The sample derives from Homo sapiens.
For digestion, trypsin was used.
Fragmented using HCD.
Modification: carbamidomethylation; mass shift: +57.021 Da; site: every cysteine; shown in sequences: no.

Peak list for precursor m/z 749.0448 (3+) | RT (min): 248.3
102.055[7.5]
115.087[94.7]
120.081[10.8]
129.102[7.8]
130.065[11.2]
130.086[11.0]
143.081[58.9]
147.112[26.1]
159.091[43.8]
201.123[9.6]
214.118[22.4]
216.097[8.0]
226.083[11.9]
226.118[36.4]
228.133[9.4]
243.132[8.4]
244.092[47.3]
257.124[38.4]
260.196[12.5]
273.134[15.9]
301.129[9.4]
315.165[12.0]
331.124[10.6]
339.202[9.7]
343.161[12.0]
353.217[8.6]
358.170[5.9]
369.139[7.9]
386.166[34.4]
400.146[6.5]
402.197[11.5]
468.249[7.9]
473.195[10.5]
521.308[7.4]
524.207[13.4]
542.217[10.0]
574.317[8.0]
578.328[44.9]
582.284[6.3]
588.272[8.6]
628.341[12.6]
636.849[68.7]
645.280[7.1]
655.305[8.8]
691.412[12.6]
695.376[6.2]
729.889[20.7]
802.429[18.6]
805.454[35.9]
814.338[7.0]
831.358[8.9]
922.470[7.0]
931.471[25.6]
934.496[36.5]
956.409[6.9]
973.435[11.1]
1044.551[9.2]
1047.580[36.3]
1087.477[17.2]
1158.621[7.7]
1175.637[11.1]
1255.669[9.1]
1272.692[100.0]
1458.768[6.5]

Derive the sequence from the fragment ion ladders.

In neutral form, the 3+ precursor at m/z 749.0448 has a mass of 2244.113 Da.

Beginning at water plus a proton (19.018), read the y ions from the C-terminus:
y1 147.112: +128.094 = K
y2 260.196: +113.084 = L/I
y4 521.308: +261.112 = a gap that could be F + N
y5 578.328: +57.020 = G
y6 691.412: +113.084 = L/I
y7 805.454: +114.042 = N
y8 934.496: +129.042 = E
y9 1047.580: +113.084 = L/I
y10 1175.637: +128.057 = Q
y11 1272.692: +97.055 = P
y12 1458.768: +186.076 = W
Going from the last y ion to the whole peptide (MH+): 786.35 = an open gap

In the b series, reading runs from the N-terminus and begins at a proton (1.007):
b? 143.081: +142.074 = possibly A + A
b? 257.124: +114.043 = N
b? 386.166: +129.042 = E
b? 473.195: +87.029 = S
b? 973.435: +500.240 = an open gap

Joining the ladders at b 473.195 and y 1458.768: 314.16 = a gap that could be K + W

Together the steps give [142.074 Da]NES[314.16 Da]WPQLENLG[261.112 Da]LK, with each open stretch written as its mass. Each L may be isoleucine.

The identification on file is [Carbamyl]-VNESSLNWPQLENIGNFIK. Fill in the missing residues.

Gap 142.074 -> [Carbamyl]-V (142.074)
Gap 314.16 -> SLN (314.159)
Gap 261.112 -> NF (261.111)
Its calculated mass is 2244.117 Da, and the precursor gives 2244.113.

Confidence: secure
Assignments: 102.055 = imm(E), 115.087 = a1, 120.081 = imm(F), 129.102 = y1-H2O, 130.086 = y1-NH3, 143.081 = b1, 147.112 = y1, 159.091 = imm(W), 201.123 = int(SL), 216.097 = int(NE-CO), 226.083 = int(NE-H2O), 226.118 = int(PQ), 228.133 = int(LN), 243.132 = int(LE), 244.092 = int(NE), 257.124 = b2, 260.196 = y2, 273.134 = int(NW-CO), 301.129 = int(NW), 315.165 = int(SLN), 331.124 = int(NES), 339.202 = int(PQL), 358.170 = a3, 369.139 = b3-NH3, 386.166 = b3, 402.197 = int(SSLN), 473.195 = b4, 521.308 = y4, 542.217 = b5-H2O, 578.328 = y5, 582.284 = int(PQLEN), 628.341 = y11-NH3++, 636.849 = y11++, 655.305 = b6-H2O, 691.412 = y6, 729.889 = y12++, 805.454 = y7, 934.496 = y8, 956.409 = b8-NH3, 973.435 = b8, 1047.580 = y9, 1158.621 = y10-NH3, 1175.637 = y10, 1255.669 = y11-NH3, 1272.692 = y11, 1458.768 = y12